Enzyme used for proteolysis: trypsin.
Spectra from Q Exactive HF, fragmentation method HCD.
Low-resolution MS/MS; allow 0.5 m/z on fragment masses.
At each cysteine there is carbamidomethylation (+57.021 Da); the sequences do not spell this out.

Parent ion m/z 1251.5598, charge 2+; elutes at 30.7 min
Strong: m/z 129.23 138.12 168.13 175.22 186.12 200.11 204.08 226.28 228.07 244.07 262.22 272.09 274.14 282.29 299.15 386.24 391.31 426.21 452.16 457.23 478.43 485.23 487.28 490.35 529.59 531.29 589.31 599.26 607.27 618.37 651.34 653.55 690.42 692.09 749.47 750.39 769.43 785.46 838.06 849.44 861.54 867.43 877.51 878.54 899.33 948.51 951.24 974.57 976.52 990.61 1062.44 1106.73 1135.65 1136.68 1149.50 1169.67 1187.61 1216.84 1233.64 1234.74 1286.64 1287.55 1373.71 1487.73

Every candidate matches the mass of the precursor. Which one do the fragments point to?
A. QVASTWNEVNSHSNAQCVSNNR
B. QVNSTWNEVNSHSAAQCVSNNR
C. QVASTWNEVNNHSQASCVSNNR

Best fit: A
Matching the b and y ions to the spectrum gives 17 for A, 9 for B and 13 for C.

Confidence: almost certain
Identified fragments:
- y1, 175.22
- y4, 490.35
- y5, 589.31
- y6, 749.47
- y7, 877.51
- y8, 948.51
- y9, 1062.44
- y10, 1149.50
- y11, 1286.64
- y12, 1373.71
- y13, 1487.73
- y21^2, 1187.61
- b2, 228.07
- b3, 299.15
- b4, 386.24
- b5, 487.28
- b11, 1216.84
- b3-17, 282.29
- b7-18, 769.43
- b8-17, 899.33
- a2, 200.11
- y7 13C, 878.54
- y11 13C, 1287.55